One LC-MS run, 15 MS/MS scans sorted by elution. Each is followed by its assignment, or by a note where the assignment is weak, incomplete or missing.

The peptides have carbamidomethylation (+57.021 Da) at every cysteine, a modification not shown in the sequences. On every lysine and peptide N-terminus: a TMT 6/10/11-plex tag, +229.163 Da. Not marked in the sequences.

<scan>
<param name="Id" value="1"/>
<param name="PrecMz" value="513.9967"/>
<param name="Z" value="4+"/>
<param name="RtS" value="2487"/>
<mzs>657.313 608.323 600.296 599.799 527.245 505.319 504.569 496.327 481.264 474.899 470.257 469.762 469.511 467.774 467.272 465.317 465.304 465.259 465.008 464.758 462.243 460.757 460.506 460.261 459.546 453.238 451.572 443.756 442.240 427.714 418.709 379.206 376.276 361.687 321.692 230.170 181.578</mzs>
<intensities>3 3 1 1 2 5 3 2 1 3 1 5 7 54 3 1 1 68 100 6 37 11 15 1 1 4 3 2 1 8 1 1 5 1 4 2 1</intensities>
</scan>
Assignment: DKYS[+79.9663]PS[+79.9663]DHEK (almost certain)
Error: +0.1 ppm; Bonds covered: 4 of 9
Marked peaks:
m/z 230.170: whole tag
m/z 321.692: y3^2
m/z 376.276: y1
m/z 379.206: y4^2
m/z 462.243: y6-H3PO4^2
m/z 467.774: b4-H3PO4^2
m/z 505.319: y2
m/z 599.799: b6-H3PO4^2
m/z 600.296: b6-H3PO4^2 M+1
m/z 657.313: b7-H3PO4^2

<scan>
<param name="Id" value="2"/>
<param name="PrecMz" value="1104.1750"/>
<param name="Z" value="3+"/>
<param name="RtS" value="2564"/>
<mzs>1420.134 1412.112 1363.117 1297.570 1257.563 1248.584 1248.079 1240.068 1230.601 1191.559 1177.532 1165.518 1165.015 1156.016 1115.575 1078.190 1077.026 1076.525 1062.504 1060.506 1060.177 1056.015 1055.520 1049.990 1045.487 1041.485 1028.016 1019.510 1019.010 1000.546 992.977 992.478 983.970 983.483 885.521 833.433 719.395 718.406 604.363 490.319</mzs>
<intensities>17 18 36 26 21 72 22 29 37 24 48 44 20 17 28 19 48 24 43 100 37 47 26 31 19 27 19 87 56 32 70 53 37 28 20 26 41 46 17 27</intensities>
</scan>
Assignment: NKS[+79.9663]DDDDNYKGDDNNDNNNK (highly likely)
Error: -4.9 ppm; Bonds covered: 4 of 19
Marked peaks:
m/z 490.319: y2
m/z 604.363: y3
m/z 718.406: y4
m/z 833.433: y5
m/z 885.521: b4-H3PO4
m/z 1000.546: b5-H3PO4
m/z 1019.010: b12-H3PO4^2
m/z 1019.510: b12-H3PO4^2 M+1
m/z 1076.525: b13-H3PO4^2
m/z 1077.026: b13-H3PO4^2 M+1
m/z 1115.575: b6-H3PO4
m/z 1156.016: y16-NH3^2
m/z 1230.601: b7-H3PO4
m/z 1248.079: b16-H3PO4^2

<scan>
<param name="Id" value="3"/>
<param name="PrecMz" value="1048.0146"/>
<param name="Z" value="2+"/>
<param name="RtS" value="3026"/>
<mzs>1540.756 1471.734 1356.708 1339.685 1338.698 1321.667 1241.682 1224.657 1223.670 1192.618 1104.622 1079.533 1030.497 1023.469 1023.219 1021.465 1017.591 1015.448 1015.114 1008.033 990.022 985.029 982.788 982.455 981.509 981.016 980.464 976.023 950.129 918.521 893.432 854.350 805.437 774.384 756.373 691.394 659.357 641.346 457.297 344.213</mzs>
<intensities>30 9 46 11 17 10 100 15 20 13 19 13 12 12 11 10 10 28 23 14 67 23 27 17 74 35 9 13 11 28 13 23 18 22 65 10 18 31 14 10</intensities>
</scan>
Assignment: NIS[+79.9663]DDHSVLNNNSK (almost certain)
Error: -0.1 ppm; Bonds covered: 10 of 13
Marked peaks:
m/z 344.213: b1
m/z 457.297: b2
m/z 641.346: b4-H3PO4
m/z 691.394: y4
m/z 756.373: b5-H3PO4
m/z 805.437: y5
m/z 854.350: b5
m/z 893.432: b6-H3PO4
m/z 918.521: y6
m/z 980.464: b7-H3PO4
m/z 1017.591: y7
m/z 1079.533: b8-H3PO4
m/z 1104.622: y8
m/z 1192.618: b9-H3PO4
m/z 1223.670: y9-H2O
m/z 1224.657: y9-NH3
m/z 1241.682: y9
m/z 1338.698: y10-H2O
m/z 1339.685: y10-NH3
m/z 1356.708: y10
m/z 1471.734: y11
m/z 1540.756: y12-H3PO4

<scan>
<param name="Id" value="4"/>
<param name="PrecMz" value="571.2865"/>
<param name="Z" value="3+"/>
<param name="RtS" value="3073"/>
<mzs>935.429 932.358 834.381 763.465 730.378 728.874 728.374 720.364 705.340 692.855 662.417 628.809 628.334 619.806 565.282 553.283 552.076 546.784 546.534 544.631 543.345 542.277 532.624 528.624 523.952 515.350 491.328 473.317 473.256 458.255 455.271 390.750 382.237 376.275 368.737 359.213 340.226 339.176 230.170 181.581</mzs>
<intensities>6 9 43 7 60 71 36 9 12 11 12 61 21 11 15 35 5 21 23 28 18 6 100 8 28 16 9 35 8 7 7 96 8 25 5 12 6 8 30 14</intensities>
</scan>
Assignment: ENS[+79.9663]YETFRK (almost certain)
Error: -0.4 ppm; Bonds covered: 6 of 8
Marked peaks:
m/z 230.170: whole tag
m/z 340.226: y3^2
m/z 359.213: b1
m/z 376.275: y1
m/z 382.237: y4-NH3^2
m/z 390.750: y4^2
m/z 455.271: y5^2
m/z 473.256: b2
m/z 515.350: y2-NH3
m/z 542.277: b3-H3PO4
m/z 565.282: parent-H2O^3
m/z 619.806: b8-H3PO4^2
m/z 628.334: y8-H3PO4^2
m/z 662.417: y3-NH3
m/z 705.340: b4-H3PO4
m/z 763.465: y4-NH3
m/z 834.381: b5-H3PO4
m/z 932.358: b5
m/z 935.429: b6-H3PO4

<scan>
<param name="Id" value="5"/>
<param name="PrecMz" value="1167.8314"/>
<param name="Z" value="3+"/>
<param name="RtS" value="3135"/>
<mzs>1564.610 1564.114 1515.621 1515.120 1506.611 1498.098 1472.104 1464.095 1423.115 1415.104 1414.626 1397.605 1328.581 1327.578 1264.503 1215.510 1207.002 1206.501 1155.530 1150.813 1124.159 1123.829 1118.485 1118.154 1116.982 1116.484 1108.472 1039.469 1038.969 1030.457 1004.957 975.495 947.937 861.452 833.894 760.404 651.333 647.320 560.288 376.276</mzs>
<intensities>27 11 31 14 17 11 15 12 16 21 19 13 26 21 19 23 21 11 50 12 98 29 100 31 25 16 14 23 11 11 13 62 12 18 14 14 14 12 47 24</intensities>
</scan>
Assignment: NTDSITNPNNNHNNNNS[+79.9663]GDNNFECDK (highly likely)
Error: +1.0 ppm; Bonds covered: 9 of 25
Marked peaks:
m/z 376.276: y1
m/z 560.288: b3
m/z 647.320: b4
m/z 651.333: y3
m/z 760.404: b5
m/z 861.452: b6
m/z 975.495: b7
m/z 1038.969: b17-H3PO4^2
m/z 1039.469: b17-H3PO4^2 M+1
m/z 1155.530: y7
m/z 1327.578: y9
m/z 1328.581: y9 M+1

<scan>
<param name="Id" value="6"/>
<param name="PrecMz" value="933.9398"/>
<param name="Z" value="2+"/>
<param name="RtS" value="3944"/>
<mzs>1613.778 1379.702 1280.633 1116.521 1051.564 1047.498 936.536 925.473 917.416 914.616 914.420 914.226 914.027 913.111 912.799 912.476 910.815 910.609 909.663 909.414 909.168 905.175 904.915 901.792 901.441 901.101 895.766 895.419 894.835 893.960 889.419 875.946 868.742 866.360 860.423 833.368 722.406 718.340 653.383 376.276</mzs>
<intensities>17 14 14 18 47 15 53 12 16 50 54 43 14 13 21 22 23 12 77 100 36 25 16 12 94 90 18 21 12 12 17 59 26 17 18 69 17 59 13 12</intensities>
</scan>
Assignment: CVNDDTIS[+79.9663]YNK (almost certain)
Error: +0.8 ppm; Bonds covered: 5 of 10
Marked peaks:
m/z 376.276: y1
m/z 653.383: y3
m/z 718.340: b4
m/z 722.406: y4-H3PO4
m/z 833.368: b5
m/z 936.536: y6-H3PO4
m/z 1047.498: b7
m/z 1051.564: y7-H3PO4
m/z 1116.521: b8-H3PO4
m/z 1280.633: y9-H3PO4
m/z 1379.702: y10-H3PO4

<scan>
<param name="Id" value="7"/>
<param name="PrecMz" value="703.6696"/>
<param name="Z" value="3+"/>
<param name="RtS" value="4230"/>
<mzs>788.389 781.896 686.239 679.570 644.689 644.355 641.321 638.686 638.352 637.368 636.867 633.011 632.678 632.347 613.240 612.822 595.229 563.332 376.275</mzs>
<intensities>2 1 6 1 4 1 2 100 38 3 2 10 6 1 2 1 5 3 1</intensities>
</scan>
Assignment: NNNS[+79.9663]FPS[+79.9663]LARQDK (highly likely)
Error: +0.5 ppm; Bonds covered: 1 of 12
Marked peaks:
m/z 376.275: y1
m/z 563.332: y8-H3PO4^2
m/z 636.867: y9-H3PO4^2
m/z 637.368: y9-H3PO4^2 M+1
m/z 641.321: b4-H3PO4
m/z 788.389: b5-H3PO4

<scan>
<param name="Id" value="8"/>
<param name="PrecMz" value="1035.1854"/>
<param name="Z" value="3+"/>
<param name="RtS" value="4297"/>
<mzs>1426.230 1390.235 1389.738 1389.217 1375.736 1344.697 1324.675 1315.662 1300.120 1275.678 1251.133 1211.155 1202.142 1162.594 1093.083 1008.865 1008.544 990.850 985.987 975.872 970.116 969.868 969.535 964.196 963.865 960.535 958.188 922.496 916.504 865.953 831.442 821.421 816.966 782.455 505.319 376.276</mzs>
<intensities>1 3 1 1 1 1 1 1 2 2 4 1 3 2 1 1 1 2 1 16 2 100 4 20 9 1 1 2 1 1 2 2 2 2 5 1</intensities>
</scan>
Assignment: EEKYS[+79.9663]KES[+79.9663]INNINSDEK (highly likely)
Error: +0.3 ppm; Bonds covered: 6 of 16
Marked peaks:
m/z 376.276: y1
m/z 505.319: y2
m/z 782.455: b7-H3PO4^2
m/z 821.421: y5
m/z 831.442: b7^2
m/z 865.953: b8-H3PO4^2
m/z 922.496: b9-H3PO4^2
m/z 1093.083: b12-H3PO4^2
m/z 1162.594: y8
m/z 1251.133: b15-H3PO4^2
m/z 1275.678: y9
m/z 1300.120: b15^2
m/z 1315.662: b16-H3PO4^2
m/z 1344.697: y10-H3PO4

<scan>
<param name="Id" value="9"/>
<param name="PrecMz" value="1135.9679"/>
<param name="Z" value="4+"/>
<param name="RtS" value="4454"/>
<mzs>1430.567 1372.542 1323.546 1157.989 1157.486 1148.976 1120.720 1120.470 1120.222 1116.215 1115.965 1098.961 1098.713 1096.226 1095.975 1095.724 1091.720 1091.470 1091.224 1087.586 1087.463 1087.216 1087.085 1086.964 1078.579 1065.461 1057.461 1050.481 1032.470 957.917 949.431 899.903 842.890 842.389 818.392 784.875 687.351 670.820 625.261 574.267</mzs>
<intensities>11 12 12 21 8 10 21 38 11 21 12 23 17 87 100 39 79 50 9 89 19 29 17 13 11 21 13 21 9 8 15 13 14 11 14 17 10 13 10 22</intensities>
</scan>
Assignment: NDDIMMTPNNNHNNNTEDFS[+79.9663]DDDLDEKNDEM[+15.9949]SSR (highly likely)
Error: +0.2 ppm; Bonds covered: 11 of 33
Marked peaks:
m/z 574.267: b3
m/z 625.261: y5
m/z 670.820: y9^2
m/z 687.351: b4
m/z 784.875: y11^2
m/z 818.392: b5
m/z 842.389: y12^2
m/z 842.890: y12^2 M+1
m/z 899.903: y13^2
m/z 949.431: b6
m/z 1032.470: b7-H2O
m/z 1050.481: b7
m/z 1065.461: y16-H3PO4^2
m/z 1091.470: b17-NH3^2
m/z 1148.976: b18-NH3^2
m/z 1157.486: b18^2
m/z 1157.989: b18^2 M+1

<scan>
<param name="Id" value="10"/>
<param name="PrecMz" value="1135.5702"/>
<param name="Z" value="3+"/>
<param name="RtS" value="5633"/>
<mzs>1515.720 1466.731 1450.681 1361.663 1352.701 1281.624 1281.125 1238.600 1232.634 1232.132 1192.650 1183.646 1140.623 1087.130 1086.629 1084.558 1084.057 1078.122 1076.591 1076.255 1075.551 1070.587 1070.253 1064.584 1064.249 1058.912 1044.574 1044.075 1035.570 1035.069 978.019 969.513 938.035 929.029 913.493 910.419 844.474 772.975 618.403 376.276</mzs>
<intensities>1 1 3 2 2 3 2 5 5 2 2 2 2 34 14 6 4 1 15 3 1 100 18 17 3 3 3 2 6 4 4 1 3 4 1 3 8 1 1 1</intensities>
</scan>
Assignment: IERTDS[+79.9663]NIPDS[+79.9663]NENVENKIEIK (highly likely)
Error: +0.2 ppm; Bonds covered: 6 of 21
Marked peaks:
m/z 376.276: y1
m/z 618.403: y3
m/z 772.975: y9^2
m/z 844.474: b5
m/z 913.493: b6-H3PO4
m/z 929.029: y12-H3PO4^2
m/z 969.513: y12-NH3^2
m/z 978.019: y12^2
m/z 1035.069: y14-H3PO4^2
m/z 1035.570: y14-H3PO4^2 M+1
m/z 1075.551: y14-NH3^2
m/z 1084.057: y14^2
m/z 1084.558: y14^2 M+1
m/z 1140.623: b8-H3PO4
m/z 1232.132: y17-H3PO4^2
m/z 1232.634: y17-H3PO4^2 M+1
m/z 1238.600: b8
m/z 1281.125: y17^2
m/z 1281.624: y17^2 M+1
m/z 1352.701: b10-H3PO4
m/z 1450.681: b10

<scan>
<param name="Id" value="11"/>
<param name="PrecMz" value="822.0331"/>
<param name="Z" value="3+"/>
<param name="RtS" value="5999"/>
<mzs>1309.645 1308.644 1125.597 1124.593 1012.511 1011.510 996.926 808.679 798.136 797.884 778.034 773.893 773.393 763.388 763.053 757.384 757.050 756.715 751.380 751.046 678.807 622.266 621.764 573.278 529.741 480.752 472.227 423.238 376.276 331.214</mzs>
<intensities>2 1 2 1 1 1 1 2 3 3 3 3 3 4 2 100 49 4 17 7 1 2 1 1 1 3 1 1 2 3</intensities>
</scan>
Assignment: NFSFNTALS[+79.9663]DDS[+79.9663]DERK (highly likely)
Error: +0.5 ppm; Bonds covered: 6 of 15
Marked peaks:
m/z 331.214: y3^2
m/z 376.276: y1
m/z 423.238: y5-H3PO4^2
m/z 472.227: y5^2
m/z 480.752: y6-H3PO4^2
m/z 529.741: y6^2
m/z 621.764: y8-H3PO4^2
m/z 622.266: y8-H3PO4^2 M+1
m/z 1011.510: b7
m/z 1012.511: b7 M+1
m/z 1124.593: b8
m/z 1308.644: b10-H3PO4

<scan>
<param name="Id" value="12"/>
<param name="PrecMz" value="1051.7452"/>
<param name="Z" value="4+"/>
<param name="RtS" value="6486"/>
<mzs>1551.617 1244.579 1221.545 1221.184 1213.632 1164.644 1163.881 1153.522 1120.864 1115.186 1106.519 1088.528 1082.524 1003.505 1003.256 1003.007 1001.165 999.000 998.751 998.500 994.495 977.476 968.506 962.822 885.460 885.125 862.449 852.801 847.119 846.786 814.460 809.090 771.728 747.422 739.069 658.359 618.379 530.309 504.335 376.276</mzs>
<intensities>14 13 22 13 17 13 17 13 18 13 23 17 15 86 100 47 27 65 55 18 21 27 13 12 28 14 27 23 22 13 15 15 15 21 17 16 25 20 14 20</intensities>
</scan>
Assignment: EKVEDEKQS[+79.9663]NDIEILDS[+79.9663]YDEDDENQK (more likely than not); alternatively EKVEDEKQS[+79.9663]NDIEILDSY[+79.9663]DEDDENQK (less likely)
The site of the modification is ambiguous.
Marked peaks for the first candidate:
m/z 376.276: y1
m/z 504.335: y2
m/z 530.309: b5^2
m/z 618.379: y3
m/z 747.422: y4
m/z 809.090: b14^3
m/z 846.786: b15^3
m/z 847.119: b15^3 M+1
m/z 862.449: y5
m/z 885.125: b16^3
m/z 885.460: b16^3 M+1
m/z 977.476: y6
m/z 1106.519: y7
m/z 1221.545: y8
m/z 1551.617: y10

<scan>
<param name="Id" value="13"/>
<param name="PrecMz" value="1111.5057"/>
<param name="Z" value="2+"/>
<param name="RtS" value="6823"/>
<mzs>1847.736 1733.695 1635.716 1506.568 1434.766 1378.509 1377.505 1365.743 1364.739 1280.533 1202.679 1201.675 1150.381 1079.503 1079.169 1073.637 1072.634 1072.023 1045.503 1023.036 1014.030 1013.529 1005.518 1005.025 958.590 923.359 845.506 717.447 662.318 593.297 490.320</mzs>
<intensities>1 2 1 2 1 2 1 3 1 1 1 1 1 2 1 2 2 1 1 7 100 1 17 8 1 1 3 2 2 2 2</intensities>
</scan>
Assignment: MYS[+79.9663]S[+79.9663]YENIQNINK (highly likely)
Error: +1.6 ppm; Bonds covered: 7 of 12
Marked peaks:
m/z 490.320: y2
m/z 593.297: b3-H3PO4
m/z 717.447: y4
m/z 845.506: y5
m/z 923.359: b5-H3PO4
m/z 958.590: y6
m/z 1072.634: y7
m/z 1073.637: y7 M+1
m/z 1150.381: b6
m/z 1201.675: y8
m/z 1202.679: y8 M+1
m/z 1364.739: y9
m/z 1377.505: b8

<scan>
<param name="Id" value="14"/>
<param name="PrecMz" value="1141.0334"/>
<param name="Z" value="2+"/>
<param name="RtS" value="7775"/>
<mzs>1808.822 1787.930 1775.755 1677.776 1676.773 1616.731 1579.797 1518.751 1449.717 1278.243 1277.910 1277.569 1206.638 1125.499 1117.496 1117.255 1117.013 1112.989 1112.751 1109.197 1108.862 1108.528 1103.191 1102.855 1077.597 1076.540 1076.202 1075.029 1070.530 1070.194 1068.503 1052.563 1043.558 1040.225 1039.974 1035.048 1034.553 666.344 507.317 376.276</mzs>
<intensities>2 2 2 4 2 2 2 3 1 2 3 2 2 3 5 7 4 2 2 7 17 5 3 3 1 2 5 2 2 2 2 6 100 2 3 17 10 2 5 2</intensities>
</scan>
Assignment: S[+79.9663]GLVS[+79.9663]NEELNNLDMK (about even)
Marked peaks:
m/z 376.276: y1
m/z 507.317: y2
m/z 666.344: b4
m/z 1676.773: b13-H3PO4

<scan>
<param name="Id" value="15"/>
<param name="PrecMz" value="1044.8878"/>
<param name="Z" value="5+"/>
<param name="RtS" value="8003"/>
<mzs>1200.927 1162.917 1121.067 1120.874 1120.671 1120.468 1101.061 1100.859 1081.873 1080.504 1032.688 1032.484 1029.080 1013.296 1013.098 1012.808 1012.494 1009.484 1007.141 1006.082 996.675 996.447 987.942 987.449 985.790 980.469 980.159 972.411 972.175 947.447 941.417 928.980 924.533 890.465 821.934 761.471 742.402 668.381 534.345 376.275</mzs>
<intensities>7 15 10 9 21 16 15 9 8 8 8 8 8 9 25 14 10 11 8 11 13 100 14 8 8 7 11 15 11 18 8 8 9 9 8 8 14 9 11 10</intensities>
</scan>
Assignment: GHEHLSNM[+15.9949]NEEDEIENEIKDDNFELS[+79.9663]DENYNDNKK (about even); alternatively GHEHLS[+79.9663]NM[+15.9949]NEEDEIENEIKDDNFELSDENYNDNKK (less likely)
The site of the modification is ambiguous.
Marked peaks for the first candidate:
m/z 376.275: y1
m/z 668.381: y7-H2O^2
m/z 890.465: b6
m/z 996.447: b15-H2O^2

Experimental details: Source organism: Plasmodium falciparum 3D7. Experimental condition: strain: 3D7 DiCre PP7-HA:loxP; material: schizonts (saponin-lysed parasite pellet); medium: RPMI 1640 with Albumax II in human erythrocytes; extract: SMOAC phosphopeptide enrichment, basic reversed-phase fractionation; tmt channels: vehicle (DMSO) vs rapamycin-induced PP7 disruption, 5 each; fraction: fraction 4. The digesting enzyme was trypsin. These are CID spectra acquired on Orbitrap Eclipse.